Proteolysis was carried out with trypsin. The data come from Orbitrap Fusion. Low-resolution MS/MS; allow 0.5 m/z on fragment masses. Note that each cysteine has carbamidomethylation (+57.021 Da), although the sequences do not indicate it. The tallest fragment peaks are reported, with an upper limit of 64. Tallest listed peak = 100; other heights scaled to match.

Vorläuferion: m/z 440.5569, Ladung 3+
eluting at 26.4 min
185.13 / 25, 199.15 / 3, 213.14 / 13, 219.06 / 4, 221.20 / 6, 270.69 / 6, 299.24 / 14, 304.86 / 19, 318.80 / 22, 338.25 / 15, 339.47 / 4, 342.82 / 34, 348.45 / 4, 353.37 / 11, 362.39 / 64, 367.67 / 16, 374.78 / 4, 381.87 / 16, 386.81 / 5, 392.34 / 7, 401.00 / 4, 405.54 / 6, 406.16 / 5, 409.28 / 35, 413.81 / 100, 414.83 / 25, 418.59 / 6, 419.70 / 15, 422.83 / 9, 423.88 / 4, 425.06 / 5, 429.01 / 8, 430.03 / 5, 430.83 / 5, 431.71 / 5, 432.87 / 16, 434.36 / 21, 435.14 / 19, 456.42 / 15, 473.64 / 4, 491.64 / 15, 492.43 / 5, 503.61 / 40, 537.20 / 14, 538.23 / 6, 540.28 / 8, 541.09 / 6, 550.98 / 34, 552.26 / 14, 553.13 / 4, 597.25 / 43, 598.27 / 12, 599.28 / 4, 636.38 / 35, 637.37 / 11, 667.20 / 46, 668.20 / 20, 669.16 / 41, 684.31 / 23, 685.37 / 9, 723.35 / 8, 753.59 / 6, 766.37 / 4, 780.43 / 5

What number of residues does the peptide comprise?
It contains 11 residues.

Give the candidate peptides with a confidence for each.
#1 KFFNVSGMAYR (near certain)

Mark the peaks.
y4^2+ = 270.69, y5^2+ = 299.24, b5^2+ = 318.80, y2 = 338.25, y6^2+ = 342.82, b6-18^2+ = 353.37, b6^2+ = 362.39, b7-18^2+ = 381.87, y3 = 409.28, b8^2+ = 456.42, b9^2+ = 491.64, b4 = 537.20, b4 M+1 = 538.23, y4 = 540.28, y5 = 597.25, y5 M+1 = 598.27, b5 = 636.38, b5 M+1 = 637.37, y6 = 684.31, y6 M+1 = 685.37, b6 = 723.35, y7-17 = 766.37, b7 = 780.43

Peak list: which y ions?
y2, y3, y4, y5 and y6.